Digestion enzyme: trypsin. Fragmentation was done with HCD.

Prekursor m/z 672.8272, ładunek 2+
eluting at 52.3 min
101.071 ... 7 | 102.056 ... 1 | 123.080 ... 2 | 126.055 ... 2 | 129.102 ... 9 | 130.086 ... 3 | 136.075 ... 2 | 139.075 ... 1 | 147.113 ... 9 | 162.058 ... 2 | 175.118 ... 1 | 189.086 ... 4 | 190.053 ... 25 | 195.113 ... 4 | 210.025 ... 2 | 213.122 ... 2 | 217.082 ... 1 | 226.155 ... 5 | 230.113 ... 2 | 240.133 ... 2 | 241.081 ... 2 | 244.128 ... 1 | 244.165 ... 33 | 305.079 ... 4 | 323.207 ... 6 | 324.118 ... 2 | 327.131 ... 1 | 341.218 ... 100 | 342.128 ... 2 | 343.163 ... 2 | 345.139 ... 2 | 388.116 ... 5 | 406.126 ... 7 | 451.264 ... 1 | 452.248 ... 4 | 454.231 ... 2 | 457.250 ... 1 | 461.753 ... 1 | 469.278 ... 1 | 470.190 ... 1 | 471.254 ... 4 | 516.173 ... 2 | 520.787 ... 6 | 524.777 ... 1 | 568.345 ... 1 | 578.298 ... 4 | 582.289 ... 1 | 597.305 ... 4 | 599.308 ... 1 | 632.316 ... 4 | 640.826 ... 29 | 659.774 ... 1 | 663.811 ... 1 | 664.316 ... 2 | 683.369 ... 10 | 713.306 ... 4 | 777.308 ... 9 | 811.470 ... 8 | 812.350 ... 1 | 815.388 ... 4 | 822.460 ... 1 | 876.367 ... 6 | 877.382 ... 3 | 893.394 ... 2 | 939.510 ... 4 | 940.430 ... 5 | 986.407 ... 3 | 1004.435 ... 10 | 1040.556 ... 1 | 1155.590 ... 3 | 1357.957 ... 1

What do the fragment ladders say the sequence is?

Precursor m/z 672.8272, charge 2+, neutral mass 1343.640 Da.

y fragments, read from the C-terminus, starting with one water and one proton (19.018):
y1 147.113: +128.095 = K
y2 244.165: +97.052 = P
y3 341.218: +97.053 = P
y4 469.278: +128.060 = Q
y5 568.345: +99.067 = V
y6 683.369: +115.024 = D
y7 811.470: +128.101 = K
y8 939.510: +128.040 = Q
y9 1040.556: +101.046 = T
y10 1155.590: +115.034 = D
End of the y ladder to MH+: 189.06 = M(+15.99) with the terminal +42.01

b series, read from the N-terminus, beginning at a proton (1.007):
b1 190.053: +189.046 = M(+15.99) with the terminal +42.01
b2 305.079: +115.026 = D
b3 406.126: +101.047 = T
b(n) 777.308: +371.182 = a gap of unknown composition
b(n) 876.367: +99.059 = V
b(n) 1004.435: +128.068 = Q
Going from the last b ion to the whole peptide (MH+ minus water): 322.20 = a gap of unknown composition

The matching peptide is [+42.0106]-M[+15.9949]DTQKDVQPPK; 1343.639 Da is its calculated mass.

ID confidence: secure, 99%
Ions assigned:
y1: 147.11
y2: 244.17
y3: 341.22
y4: 469.28
y5: 568.35
y6: 683.37
y7: 811.47
y8: 939.51
y9: 1040.56
y9^2: 520.79
y10: 1155.59
y10^2: 578.30
b1: 190.05
b2: 305.08
b3: 406.13
b6: 777.31
b7: 876.37
b8: 1004.44
y1-H2O: 129.10
y1-NH3: 130.09
y2-H2O: 226.16
y3-H2O: 323.21
y4-H2O: 451.26
y4-NH3: 452.25
y8-NH3^2: 461.75
b2-CH4SO: 241.08
b3-CH4SO: 342.13
b3-H2O: 388.12
b4-CH4SO: 470.19
b4-H2O: 516.17
b6-CH4SO: 713.31
b8-CH4SO: 940.43
b8-H2O: 986.41
a1: 162.06
precursor-CH4SO^2: 640.83
precursor-H2O^2: 663.81
precursor-NH3^2: 664.32
internal-DT-CO: 189.09
internal-PP: 195.11
internal-DT: 217.08
internal-TQ: 230.11
internal-KD: 244.13
internal-DTQ-H2O: 327.13
internal-DVQ: 343.16
internal-DTQ: 345.14
internal-QKDV: 471.25
imm Q: 101.07